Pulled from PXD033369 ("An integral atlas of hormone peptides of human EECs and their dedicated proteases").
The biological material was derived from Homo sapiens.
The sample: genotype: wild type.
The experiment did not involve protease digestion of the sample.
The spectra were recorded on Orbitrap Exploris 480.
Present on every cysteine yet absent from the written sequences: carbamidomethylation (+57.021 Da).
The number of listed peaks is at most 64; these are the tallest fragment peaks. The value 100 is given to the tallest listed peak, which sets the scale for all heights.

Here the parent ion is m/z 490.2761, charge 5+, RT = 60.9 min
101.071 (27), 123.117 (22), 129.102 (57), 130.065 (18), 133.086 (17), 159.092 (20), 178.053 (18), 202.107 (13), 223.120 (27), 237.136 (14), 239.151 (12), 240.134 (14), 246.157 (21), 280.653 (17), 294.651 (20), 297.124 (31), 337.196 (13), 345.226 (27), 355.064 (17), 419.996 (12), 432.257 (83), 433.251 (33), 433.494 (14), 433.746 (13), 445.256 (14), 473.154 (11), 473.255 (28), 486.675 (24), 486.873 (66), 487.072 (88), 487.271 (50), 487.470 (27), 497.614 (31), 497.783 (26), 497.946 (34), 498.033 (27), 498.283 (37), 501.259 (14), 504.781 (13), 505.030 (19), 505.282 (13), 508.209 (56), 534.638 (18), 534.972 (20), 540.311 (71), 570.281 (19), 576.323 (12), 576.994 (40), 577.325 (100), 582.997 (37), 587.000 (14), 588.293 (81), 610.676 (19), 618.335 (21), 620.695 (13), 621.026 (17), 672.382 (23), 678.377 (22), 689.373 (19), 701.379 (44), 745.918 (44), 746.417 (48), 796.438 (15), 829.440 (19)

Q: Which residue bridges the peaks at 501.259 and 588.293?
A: Peak-to-peak difference 87.034; matches serine (S), residue mass 87.032.

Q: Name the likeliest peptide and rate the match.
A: LRCASIQKFGERALKAWSVAR
Assignment confidence: 99%

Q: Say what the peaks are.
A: 101.071 [imm(Q)], 159.092 [imm(W)], 246.157 [y2], 294.651 [b5^2], 345.226 [y3], 432.257 [y4], 473.255 [KAWS internal], 486.675 [prec-H2O^5], 486.873 [prec-NH3^5], 487.072 [prec-NH3^5+i], 487.271 [prec-NH3^5+2i], 487.470 [prec-NH3^5+3i], 497.614 [y13^3], 497.946 [y13^3+i], 498.283 [y13^3+2i], 501.259 [b4], 540.311 [y14^3], 570.281 [b5-H2O], 582.997 [y15^3], 587.000 [b15^3], 588.293 [b5], 610.676 [b16^3], 618.335 [y5], 620.695 [y16^3], 621.026 [y16^3+i], 672.382 [y12^2], 689.373 [y6], 701.379 [b6], 745.918 [y13^2], 746.417 [y13^2+i], 829.440 [b7]

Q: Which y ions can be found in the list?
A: y2, y3, y4, y5, y6, y12, y13, y14, y15 and y16.

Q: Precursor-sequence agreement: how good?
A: From the calculated m/z, 490.2749, an error of +2.5 ppm follows.

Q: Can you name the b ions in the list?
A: b4, b5, b6, b7, b15 and b16.

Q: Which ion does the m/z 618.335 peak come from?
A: The peak at m/z 618.335 is assigned to y5, which represents the last 5 residues (WSVAR), charge 1+.